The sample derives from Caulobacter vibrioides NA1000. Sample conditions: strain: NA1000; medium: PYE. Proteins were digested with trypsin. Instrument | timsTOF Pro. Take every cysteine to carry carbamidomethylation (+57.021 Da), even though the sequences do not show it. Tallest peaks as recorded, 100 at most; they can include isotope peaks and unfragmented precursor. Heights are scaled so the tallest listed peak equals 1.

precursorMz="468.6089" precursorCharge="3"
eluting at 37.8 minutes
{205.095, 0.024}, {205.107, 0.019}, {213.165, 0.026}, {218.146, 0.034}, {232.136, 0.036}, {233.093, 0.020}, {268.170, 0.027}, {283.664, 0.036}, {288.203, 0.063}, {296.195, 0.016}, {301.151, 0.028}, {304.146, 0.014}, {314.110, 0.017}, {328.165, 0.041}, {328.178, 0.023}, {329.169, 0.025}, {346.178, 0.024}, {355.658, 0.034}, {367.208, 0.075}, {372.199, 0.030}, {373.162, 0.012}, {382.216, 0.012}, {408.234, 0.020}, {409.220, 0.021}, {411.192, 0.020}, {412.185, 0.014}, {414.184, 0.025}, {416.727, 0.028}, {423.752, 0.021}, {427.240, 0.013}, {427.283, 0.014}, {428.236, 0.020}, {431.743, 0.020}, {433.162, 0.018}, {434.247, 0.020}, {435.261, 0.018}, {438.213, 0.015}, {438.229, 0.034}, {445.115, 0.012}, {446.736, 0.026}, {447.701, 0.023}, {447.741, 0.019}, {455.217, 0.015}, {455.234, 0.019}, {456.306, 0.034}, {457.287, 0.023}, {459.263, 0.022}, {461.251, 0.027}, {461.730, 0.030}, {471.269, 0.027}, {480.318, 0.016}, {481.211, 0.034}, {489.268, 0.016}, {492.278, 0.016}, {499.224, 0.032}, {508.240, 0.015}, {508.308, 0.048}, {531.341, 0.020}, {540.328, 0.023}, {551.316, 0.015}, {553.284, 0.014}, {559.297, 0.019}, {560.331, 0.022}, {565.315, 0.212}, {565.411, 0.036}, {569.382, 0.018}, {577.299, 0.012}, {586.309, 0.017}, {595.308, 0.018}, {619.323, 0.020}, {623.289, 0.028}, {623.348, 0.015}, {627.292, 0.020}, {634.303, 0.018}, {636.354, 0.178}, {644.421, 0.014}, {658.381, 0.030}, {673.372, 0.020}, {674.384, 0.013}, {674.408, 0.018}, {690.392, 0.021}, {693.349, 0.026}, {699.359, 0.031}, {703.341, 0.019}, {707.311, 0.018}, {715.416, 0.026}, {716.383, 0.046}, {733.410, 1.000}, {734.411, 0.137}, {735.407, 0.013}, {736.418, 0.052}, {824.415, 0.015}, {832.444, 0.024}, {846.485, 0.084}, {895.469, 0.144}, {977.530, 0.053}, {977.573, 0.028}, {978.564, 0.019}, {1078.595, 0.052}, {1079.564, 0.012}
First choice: IVITMLPAGPHVR (prob. 99%)
PTMs: none; Calculated monoisotopic mass: 1402.8119 Da; Error: -5.0 ppm; Bonds covered: 7 of 12; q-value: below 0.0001; Measured neutral mass: 1402.805 Da; Specificity: one end was not made by the enzyme; Residues whose order the peaks leave open: I1-I3, P10-R13
Ions assigned: y4+ at 508.308 | y5+ at 565.315 | y6+ at 636.354 | y7+ at 733.410 | y7++ at 367.208 | y8+ at 846.485 | y8++ at 423.752 | y9+ at 977.530 | y9++ at 489.268 | y10+ at 1078.595 | b4+ at 427.283 | y6-NH3+ at 619.323 | y7-NH3+ at 716.383 | b5-H2O+ at 540.328 | internal-TM at 233.093 | internal-ITM-H2O at 328.165 | internal-ITM at 346.178 | internal-ITML at 459.263 | internal-PAGPHV at 559.297 | y7+ iso1 at 734.411